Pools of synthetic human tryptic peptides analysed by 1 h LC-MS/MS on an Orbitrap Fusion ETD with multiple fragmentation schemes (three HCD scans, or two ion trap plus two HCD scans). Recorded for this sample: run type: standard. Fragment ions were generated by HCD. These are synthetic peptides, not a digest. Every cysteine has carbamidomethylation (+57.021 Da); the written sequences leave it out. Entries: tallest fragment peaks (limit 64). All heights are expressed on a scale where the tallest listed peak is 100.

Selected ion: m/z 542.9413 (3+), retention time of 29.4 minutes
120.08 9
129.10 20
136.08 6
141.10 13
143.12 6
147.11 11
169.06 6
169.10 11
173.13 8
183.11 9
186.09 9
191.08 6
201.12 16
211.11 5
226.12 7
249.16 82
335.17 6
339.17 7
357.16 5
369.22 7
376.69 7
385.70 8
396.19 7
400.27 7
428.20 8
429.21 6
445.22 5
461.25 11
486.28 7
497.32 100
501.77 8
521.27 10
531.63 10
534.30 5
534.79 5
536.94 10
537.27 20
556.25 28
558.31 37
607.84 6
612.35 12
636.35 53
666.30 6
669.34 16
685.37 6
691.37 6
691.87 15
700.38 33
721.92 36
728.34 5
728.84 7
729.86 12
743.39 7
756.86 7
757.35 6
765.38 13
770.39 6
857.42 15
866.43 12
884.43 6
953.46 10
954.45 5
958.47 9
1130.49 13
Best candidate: PAGMAQLTNMDPPRK
Match confidence: confident, 99%
Other contenders: -
Modified residues: none | Molecular formula: C68H115N21O21S2 | Bonds covered: 13 of 14 | Precursor neutral mass: 1625.802 Da
Peak labels:
120.08 9 ?
129.10 20 y1-H2O
136.08 6 ?
141.10 13 a2
143.12 6 ?
147.11 11 y1
169.06 6 ?
169.10 11 b2
173.13 8 ?
183.11 9 ?
186.09 9 ?
191.08 6 ?
201.12 16 ?
211.11 5 ?
226.12 7 b3
249.16 82 y4²⁺
335.17 6 ?
339.17 7 ?
357.16 5 b4
369.22 7 ?
376.69 7 ?
385.70 8 ?
396.19 7 ?
400.27 7 y3
428.20 8 b5
429.21 6 y7²⁺
445.22 5 ?
461.25 11 ?
486.28 7 ?
497.32 100 y4
501.77 8 ?
521.27 10 ?
531.63 10 ?
534.30 5 ?
534.79 5 ?
536.94 10 ?
537.27 20 precursor-NH3³⁺
556.25 28 b6
558.31 37 ?
607.84 6 ?
612.35 12 y5
636.35 53 ?
666.30 6 ?
669.34 16 b7
685.37 6 ?
691.37 6 ?
691.87 15 ?
700.38 33 ?
721.92 36 ?
728.34 5 ?
728.84 7 ?
729.86 12 y13²⁺
743.39 7 y6
756.86 7 y14-NH3²⁺
757.35 6 ?
765.38 13 y14²⁺
770.39 6 b8
857.42 15 y7
866.43 12 b9-H2O
884.43 6 b9
953.46 10 ?
954.45 5 ?
958.47 9 y8
1130.49 13 b11